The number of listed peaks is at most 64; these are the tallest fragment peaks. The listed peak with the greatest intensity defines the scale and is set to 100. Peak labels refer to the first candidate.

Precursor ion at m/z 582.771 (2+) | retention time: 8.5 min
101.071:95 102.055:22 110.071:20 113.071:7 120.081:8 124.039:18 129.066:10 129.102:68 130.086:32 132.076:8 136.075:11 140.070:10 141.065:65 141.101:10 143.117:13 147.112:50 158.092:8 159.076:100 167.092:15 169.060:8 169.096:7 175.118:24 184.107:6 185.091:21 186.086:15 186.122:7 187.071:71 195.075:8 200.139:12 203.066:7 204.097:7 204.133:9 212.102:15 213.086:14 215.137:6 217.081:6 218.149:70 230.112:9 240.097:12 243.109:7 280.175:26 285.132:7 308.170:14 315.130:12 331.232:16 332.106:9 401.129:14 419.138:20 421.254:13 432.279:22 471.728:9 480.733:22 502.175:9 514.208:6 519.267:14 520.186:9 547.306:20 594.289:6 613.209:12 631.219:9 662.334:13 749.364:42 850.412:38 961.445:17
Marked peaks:
- 147.112: y1
- 218.149: y2
- 331.232: y3
- 432.279: y4
- 547.306: y5
- 662.334: y6
- 749.364: y7
- 850.412: y8
- 187.071: b2
- 315.130: b3
- 129.102: y1-H2O
- 130.086: y1-NH3
- 200.139: y2-H2O
- 961.445: y9-NH3
- 480.733: y9-H2O++
- 169.060: b2-H2O
- 159.076: a2
- 203.066: internal SD
- 212.102: internal QT-H2O
- 215.137: internal TI
- 217.081: internal DT
- 230.112: internal QT
- 332.106: internal DDT
- 419.138: internal TSDD
- 101.071: imm(Q)
- 102.055: imm(E)
Candidate: GEQTSDDTIAK - 99%
Formula: C46H77N13O22 | Monoisotopic mass: 1163.5306 Da | Intensity explained: 62% | Cleavages seen: 9 of 10 | Precursor neutral mass: 1163.527 Da | Order not fixed by the main ion series: G1-E2

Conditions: enzyme=trypsin. These are HCD spectra acquired on Q Exactive HF.